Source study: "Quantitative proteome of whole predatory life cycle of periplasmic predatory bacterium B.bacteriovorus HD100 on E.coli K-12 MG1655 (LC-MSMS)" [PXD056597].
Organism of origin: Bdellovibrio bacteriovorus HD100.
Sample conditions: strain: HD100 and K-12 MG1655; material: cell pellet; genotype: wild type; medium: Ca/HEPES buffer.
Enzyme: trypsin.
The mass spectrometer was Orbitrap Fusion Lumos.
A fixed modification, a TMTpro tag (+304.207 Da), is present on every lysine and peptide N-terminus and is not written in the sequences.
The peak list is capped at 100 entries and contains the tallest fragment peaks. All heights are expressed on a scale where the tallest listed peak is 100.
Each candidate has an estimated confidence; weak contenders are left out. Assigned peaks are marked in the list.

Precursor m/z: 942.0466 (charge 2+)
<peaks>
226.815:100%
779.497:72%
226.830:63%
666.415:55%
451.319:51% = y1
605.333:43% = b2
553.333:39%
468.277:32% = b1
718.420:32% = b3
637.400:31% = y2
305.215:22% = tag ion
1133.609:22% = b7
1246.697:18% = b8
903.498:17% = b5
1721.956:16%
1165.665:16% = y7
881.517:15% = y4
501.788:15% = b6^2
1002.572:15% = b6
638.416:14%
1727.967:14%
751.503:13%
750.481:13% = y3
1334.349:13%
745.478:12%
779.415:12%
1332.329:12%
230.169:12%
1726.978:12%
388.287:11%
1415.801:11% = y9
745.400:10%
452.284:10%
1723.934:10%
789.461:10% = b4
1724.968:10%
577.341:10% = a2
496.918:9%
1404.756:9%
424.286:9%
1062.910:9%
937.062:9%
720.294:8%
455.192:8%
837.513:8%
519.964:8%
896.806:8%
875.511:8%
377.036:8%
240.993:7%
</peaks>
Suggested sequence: YHIANVMLWK 75%; alternatively YHIANVMIWK 25%
The sequence fits with Ile and with Leu.
Neutral mass: 1882.079 Da